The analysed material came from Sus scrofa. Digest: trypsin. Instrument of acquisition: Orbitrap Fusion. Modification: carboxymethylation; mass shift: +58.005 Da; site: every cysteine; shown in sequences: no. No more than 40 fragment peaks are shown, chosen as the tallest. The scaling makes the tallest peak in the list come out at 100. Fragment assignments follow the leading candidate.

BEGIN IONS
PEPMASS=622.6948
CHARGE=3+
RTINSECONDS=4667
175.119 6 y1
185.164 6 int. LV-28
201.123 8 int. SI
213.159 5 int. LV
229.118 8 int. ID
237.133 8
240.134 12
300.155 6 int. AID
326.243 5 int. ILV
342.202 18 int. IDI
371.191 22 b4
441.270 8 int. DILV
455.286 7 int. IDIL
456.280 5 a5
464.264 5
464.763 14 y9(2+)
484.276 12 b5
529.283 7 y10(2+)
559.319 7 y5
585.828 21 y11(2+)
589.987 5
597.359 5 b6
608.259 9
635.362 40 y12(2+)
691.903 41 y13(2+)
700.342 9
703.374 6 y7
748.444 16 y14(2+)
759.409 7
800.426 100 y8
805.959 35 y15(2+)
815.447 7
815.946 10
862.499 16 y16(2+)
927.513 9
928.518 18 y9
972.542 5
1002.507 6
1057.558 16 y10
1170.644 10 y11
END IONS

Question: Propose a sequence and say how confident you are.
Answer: AAIDILVIEKPGSPSSIR, probability 99%

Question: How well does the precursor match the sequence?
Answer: theoretical_mz=622.6947; error=+0.2 ppm.